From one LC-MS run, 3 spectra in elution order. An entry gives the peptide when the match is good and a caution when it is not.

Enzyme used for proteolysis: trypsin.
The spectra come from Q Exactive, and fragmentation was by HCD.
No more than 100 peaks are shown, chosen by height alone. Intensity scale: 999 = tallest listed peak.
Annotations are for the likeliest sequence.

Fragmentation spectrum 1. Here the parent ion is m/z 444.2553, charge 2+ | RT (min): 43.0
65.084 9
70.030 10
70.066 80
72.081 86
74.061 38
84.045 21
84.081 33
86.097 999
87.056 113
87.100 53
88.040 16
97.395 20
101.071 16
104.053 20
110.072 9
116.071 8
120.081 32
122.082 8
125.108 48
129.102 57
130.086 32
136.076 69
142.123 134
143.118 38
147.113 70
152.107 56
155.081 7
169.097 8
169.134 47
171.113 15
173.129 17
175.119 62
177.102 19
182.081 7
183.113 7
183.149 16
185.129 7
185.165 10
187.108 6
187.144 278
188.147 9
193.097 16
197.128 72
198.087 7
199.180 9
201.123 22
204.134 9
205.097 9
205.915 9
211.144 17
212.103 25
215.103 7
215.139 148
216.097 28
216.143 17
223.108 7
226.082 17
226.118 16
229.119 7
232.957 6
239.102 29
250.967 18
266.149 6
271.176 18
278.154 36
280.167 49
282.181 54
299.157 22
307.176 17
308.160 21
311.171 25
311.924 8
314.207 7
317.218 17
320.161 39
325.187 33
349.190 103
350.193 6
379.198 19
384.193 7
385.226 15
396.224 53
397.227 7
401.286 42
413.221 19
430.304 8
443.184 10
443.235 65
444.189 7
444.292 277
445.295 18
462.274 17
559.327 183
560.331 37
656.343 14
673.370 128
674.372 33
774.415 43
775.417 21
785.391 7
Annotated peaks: 175.12: y(1); 559.33: y(4); 280.17: y(4)^2; 673.37: y(5); 774.42: y(6); 215.14: b(2); 271.18: y(2)-NH3; 656.34: y(5)-NH3; 379.20: y(6)-NH3^2; 197.13: b(2)-H2O; 311.17: b(3)-H2O; 187.14: a(2); 198.09: int(TN-H2O); 201.12: int(DI-CO); 216.10: int(TN); 229.12: int(DI); 74.06: imm(T); 86.10: imm(L/I); 87.06: imm(N); 88.04: imm(D); 87.10: imm(L/I) M+1; 188.15: a(2) M+1; 216.14: b(2) M+1; 560.33: y(4) M+1; 674.37: y(5) M+1; 775.42: y(6) M+1
Leading candidate: LTNRDIR (very low)
Measured neutral mass: 886.496 Da

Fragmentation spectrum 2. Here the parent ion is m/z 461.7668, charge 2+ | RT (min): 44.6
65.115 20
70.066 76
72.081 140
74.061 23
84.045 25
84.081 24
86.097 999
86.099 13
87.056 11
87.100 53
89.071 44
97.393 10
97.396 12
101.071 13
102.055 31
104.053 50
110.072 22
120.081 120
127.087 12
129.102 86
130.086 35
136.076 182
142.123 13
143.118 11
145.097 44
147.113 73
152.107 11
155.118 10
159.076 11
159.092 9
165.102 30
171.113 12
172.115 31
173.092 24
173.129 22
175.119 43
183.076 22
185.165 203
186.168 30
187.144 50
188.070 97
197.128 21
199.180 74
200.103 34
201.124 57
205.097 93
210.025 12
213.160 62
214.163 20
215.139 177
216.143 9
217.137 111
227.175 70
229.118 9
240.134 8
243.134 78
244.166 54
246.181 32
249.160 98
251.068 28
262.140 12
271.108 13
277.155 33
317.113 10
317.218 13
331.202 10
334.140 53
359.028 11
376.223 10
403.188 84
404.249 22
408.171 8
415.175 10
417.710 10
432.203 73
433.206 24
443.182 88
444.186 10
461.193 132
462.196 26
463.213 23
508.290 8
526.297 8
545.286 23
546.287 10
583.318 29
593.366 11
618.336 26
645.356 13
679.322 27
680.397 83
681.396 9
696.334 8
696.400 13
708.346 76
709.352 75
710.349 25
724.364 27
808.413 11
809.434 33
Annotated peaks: 147.11: y(1); 246.18: y(2); 404.25: y(4); 809.43: y(7); 277.16: b(2); 129.10: y(1)-H2O; 130.09: y(1)-NH3; 249.16: a(2); 72.08: imm(V); 74.06: imm(T); 84.05: imm(E-H2O); 84.08: imm(K-NH3); 86.10: imm(L/I); 102.06: imm(E); 136.08: imm(Y); 87.10: imm(L/I) M+1
Leading candidate: LYELTGVK (low) or ILYESIGK (very low)
Measured neutral mass: 921.519 Da

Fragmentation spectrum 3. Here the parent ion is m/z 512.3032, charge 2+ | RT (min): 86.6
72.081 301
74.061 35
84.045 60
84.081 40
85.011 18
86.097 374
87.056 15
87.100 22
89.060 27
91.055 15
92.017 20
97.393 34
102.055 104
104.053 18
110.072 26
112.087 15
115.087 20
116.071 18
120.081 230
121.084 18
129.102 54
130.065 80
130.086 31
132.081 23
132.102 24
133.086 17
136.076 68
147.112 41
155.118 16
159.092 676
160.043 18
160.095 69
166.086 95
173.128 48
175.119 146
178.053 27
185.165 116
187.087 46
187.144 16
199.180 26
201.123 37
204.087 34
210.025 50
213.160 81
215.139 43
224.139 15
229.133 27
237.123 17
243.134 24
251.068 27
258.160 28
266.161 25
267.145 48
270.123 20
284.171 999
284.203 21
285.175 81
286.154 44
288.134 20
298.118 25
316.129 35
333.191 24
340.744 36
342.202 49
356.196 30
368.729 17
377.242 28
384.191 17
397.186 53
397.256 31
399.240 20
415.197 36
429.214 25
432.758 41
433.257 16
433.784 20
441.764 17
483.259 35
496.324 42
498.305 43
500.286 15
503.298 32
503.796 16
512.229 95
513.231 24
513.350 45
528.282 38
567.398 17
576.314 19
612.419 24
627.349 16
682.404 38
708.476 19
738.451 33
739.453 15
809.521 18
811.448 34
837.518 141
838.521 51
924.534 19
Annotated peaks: 147.11: y(1); 397.26: y(3); 682.40: y(5); 811.45: y(6); 924.53: y(7); 213.16: b(2); 342.20: b(3); 498.31: b(4); 627.35: b(5); 129.10: y(1)-H2O; 130.09: y(1)-NH3; 333.19: y(5)-NH3^2; 185.17: a(2); 503.30: parent-H2O^2; 397.19: int(ERE-H2O); 415.20: int(ERE); 528.28: int(LERE); 72.08: imm(V); 84.05: imm(E-H2O); 84.08: imm(K-NH3); 86.10: imm(L/I); 102.06: imm(E); 110.07: imm(H); 112.09: imm(R-NH3); 87.10: imm(L/I) M+1; 503.80: parent-H2O^2 M+1
Leading candidate: VLEREHLK (low) or VLERELHK (very low)
Measured neutral mass: 1022.592 Da